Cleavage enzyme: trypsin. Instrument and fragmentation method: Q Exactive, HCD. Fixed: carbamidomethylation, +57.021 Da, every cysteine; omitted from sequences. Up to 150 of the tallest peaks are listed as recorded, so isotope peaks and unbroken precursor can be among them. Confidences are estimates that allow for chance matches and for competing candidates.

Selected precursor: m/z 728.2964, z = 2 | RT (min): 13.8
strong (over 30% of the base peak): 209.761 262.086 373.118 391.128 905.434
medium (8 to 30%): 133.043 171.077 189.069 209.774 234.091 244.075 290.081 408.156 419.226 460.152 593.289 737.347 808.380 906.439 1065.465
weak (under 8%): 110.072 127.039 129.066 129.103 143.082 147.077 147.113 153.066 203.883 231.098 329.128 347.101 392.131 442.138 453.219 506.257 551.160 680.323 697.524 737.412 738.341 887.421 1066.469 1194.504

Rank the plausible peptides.
CTECPAGSSSGSGAK
Estimated probability: 99%
Lower-ranked matches: none found

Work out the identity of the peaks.
y1 +K = 147.113, y5 = 419.226, y6 +S = 506.257, y7 +S = 593.289, y8 +S = 680.323, y9 +G = 737.347, y10 +A = 808.380, y11 +P = 905.434, y11^2 = 453.219, y12 +C = 1065.465, y13 +E = 1194.504, b2 +CT = 262.086, b3 +E = 391.128, b4 +C = 551.160, y1-H2O = 129.103, y11-H2O = 887.421, b2-H2O = 244.075, b3-H2O = 373.118, a1 = 133.043, a2 = 234.091, int(AG) = 129.066, int(TE) = 231.098, int(EC) = 290.081, int(CPA) = 329.128, b3 M+1 = 392.131, y11 M+1 = 906.439, y12 M+1 = 1066.469

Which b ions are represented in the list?
b2, b3 and b4.

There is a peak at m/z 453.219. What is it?
The ion at m/z 453.219 is y11^2, corresponding to the last 11 residues (PAGSSSGSGAK), charge 2+.